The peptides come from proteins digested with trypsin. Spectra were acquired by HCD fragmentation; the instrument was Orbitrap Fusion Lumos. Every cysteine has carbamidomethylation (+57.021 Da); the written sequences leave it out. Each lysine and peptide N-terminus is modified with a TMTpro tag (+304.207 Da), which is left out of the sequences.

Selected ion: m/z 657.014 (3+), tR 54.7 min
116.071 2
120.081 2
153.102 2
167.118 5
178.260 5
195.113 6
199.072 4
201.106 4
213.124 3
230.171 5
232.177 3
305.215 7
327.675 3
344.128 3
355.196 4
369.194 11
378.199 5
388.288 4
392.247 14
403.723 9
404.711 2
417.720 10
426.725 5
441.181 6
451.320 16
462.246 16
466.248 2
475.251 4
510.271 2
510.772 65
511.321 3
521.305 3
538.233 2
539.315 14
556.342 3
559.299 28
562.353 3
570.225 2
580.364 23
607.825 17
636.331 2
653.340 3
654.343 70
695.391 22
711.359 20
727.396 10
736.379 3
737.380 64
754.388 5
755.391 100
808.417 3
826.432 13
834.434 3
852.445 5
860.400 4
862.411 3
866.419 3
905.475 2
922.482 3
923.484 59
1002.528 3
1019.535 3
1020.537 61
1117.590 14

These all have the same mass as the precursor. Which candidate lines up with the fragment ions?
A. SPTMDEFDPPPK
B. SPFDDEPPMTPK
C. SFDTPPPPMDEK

The answer is SFDTPPPPMDEK, option C. A count of matched b and y ions gives 2 for A, 3 for B and 16 for C.

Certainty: 99%
Fragment assignments: 120.081 F immonium, 167.118 internal PP-CO, 195.113 internal PP, 305.215 intact tag, 344.128 internal PMD, 392.247 b1, 404.711 y4-H2O(2+), 441.181 internal PPMD, 451.320 y1, 462.246 y5(2+), 510.772 y6(2+), 511.321 a2, 521.305 b2-H2O, 538.233 internal PPPMD, 539.315 b2, 559.299 y7(2+), 562.353 y2-H2O, 570.225 internal PPMDE, 580.364 y2, 607.825 y8(2+), 636.331 b3-H2O, 654.343 b3, 695.391 y3, 727.396 a4, 737.380 b4-H2O, 755.391 b4, 808.417 y4-H2O, 826.432 y4, 834.434 b5-H2O, 852.445 b5, 905.475 y5-H2O, 923.484 y5, 1002.528 y6-H2O, 1020.537 y6, 1117.590 y7